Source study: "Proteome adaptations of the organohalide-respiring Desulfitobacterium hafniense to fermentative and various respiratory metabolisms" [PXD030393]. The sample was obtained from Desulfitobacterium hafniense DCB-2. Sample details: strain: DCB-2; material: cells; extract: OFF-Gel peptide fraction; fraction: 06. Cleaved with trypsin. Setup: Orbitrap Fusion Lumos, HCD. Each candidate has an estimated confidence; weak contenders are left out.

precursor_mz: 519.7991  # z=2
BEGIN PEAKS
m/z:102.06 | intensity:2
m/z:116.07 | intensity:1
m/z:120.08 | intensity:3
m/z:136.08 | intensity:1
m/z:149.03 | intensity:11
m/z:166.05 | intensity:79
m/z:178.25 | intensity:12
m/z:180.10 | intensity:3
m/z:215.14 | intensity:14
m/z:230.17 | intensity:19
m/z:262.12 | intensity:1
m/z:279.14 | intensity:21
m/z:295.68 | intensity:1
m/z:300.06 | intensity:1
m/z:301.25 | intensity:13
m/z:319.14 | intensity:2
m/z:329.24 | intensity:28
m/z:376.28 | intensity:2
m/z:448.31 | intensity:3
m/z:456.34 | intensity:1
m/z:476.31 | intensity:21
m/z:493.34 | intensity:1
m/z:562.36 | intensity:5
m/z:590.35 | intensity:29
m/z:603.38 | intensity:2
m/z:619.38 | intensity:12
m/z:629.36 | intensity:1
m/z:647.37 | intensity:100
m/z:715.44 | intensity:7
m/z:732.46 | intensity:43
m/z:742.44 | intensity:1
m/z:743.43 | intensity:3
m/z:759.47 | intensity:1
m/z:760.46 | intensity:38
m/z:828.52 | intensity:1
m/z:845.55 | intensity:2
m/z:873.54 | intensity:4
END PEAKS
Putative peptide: [TMT6plex]-VFNGLLM[Oxidation], probability 0.99
Mods: a TMT 6/10/11-plex tag on the N-terminus and oxidation on M7; Formula: C45[13C]4H80N9[15N]O12S; Precursor mass error: +5.2 ppm; Peptide ends: one end was not made by the enzyme
Assignments: b4 647.37, y1 166.05, a5 732.46, b5 760.46, b3 590.35, b1 329.24, b2 476.31, y2 279.14, tag ion 230.17, y2-CH4SO 215.14, a1 301.25, a4 619.38, a3 562.36, b6 873.54, imm F 120.08, b5-NH3 743.43, a2 448.31, y1-CH4SO 102.06, a6 845.55, int(FNG) 319.14, b4-H2O 629.36, int(FN) 262.12, b5-H2O 742.44